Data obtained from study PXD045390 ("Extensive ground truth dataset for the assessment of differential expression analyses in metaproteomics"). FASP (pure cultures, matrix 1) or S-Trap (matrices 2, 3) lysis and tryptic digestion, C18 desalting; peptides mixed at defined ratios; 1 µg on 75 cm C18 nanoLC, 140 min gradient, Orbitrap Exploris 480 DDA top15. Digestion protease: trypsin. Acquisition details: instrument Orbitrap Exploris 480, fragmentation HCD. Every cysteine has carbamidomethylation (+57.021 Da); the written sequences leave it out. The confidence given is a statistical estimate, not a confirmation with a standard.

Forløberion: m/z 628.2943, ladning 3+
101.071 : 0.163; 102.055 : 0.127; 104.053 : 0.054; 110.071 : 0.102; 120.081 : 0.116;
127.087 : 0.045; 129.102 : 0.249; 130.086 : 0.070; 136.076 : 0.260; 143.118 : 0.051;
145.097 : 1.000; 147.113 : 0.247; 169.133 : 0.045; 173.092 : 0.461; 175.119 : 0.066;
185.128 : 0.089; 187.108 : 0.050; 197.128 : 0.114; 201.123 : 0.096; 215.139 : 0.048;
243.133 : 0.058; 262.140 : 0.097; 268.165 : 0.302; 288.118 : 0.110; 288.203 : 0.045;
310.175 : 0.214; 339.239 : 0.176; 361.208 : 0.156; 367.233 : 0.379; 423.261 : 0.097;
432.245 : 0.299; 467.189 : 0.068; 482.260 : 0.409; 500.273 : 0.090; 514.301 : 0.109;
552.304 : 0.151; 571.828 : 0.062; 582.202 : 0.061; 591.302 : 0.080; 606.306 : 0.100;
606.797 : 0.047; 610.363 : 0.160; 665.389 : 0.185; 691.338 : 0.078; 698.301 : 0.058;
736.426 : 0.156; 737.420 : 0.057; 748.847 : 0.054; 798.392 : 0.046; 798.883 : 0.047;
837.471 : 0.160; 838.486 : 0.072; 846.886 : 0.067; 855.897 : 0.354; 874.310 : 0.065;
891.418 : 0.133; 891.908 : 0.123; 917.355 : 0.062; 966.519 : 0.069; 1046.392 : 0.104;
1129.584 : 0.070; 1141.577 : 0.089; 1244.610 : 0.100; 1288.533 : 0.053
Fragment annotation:
147.113 → y1+
310.175 → y2+
423.261 → y3+
552.304 → y4+
665.389 → y5+
736.426 → y6+
837.471 → y7+
966.519 → y8+
1129.584 → y9+
1244.610 → y10+
691.338 → y11++
748.847 → y12++
798.392 → y13++
855.897 → y14++
891.418 → y15++
173.092 → b2+
288.118 → b3+
917.355 → b8+
1046.392 → b9+
129.102 → y1-H2O+
130.086 → y1-NH3+
846.886 → y14-H2O++
145.097 → a2+
185.128 → internal AI
215.139 → internal IE-CO
243.133 → internal IE
467.189 → internal DVDH
102.055 → immonium E
110.071 → immonium H
136.076 → immonium Y
Rank 1: TADVDHDYETAIELYK - very high
Calculated monoisotopic mass: 1881.8632 Da | Precursor error: -1.2 ppm | Bond coverage: 15 of 15 | Stretches of unproven order: none